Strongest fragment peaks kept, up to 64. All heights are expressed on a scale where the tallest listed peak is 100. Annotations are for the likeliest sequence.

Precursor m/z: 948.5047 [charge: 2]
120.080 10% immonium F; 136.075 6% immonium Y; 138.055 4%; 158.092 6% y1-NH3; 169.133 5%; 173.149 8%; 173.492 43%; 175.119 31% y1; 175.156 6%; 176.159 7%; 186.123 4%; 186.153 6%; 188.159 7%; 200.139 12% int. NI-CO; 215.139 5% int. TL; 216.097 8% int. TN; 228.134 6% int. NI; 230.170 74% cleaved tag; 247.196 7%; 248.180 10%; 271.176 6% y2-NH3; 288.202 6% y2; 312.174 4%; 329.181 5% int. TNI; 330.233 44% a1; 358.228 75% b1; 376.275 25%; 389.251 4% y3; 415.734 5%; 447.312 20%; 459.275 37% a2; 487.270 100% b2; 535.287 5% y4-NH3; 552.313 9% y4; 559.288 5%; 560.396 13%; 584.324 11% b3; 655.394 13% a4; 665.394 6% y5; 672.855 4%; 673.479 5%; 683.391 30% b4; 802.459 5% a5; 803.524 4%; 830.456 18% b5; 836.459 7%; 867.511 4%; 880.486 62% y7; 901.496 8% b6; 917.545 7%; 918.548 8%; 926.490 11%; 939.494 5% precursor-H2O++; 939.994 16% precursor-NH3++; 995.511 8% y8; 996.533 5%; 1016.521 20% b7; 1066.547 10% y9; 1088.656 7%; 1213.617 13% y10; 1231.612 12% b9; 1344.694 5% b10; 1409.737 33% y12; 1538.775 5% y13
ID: (tmt)-QEPVFADTNIYTLR
Match probability: 99%
Theoretical neutral mass: 1894.9992 Da; Precursor error: -2.3 ppm; Share of listed intensity explained: 75%; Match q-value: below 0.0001

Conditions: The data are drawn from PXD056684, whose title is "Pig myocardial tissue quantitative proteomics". Taxon: Sus scrofa domesticus. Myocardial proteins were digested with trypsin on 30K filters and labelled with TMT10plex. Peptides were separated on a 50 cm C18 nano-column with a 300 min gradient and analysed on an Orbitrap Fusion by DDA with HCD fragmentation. Experimental condition: strain: Large White; material: myocardial tissue. Protein digestion was performed with trypsin. Run on Orbitrap Fusion, fragmented with HCD.